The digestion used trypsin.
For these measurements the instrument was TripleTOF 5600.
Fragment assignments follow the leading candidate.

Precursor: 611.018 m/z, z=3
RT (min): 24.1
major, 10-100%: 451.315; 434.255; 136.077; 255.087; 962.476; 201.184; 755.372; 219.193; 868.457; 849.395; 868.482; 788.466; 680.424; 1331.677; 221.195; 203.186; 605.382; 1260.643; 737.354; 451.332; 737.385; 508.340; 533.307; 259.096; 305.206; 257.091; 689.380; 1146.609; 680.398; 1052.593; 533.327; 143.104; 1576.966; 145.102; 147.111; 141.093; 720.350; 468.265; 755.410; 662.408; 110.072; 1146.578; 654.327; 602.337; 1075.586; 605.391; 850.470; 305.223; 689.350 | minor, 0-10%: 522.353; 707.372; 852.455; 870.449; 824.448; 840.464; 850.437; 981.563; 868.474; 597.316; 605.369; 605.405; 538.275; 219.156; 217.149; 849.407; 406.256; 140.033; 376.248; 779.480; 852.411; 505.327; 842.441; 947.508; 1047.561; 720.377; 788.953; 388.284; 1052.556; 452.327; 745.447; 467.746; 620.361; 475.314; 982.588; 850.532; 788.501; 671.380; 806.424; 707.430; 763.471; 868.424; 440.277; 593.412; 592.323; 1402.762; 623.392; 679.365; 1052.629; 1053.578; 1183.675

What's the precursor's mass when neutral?
1830.032 Da, where the mass equals 3 times (m/z − 1.00728).

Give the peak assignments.
451.315 (y1); 522.353 (y2); 623.392 (y3); 680.424 (y4); 779.480 (y5); 850.532 (y6); 434.255 (b1); 597.316 (b2); 868.474 (b5); 981.563 (b6); 1052.593 (b7); 505.327 (y2-NH3); 605.391 (y3-H2O); 662.408 (y4-H2O); 737.385 (b4-H2O); 850.470 (b5-H2O); 406.256 (a1); 136.077 (immonium Y)

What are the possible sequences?
1) [iTRAQ8plex]-EYGTLLAVGTAK[iTRAQ8plex], probability 0.90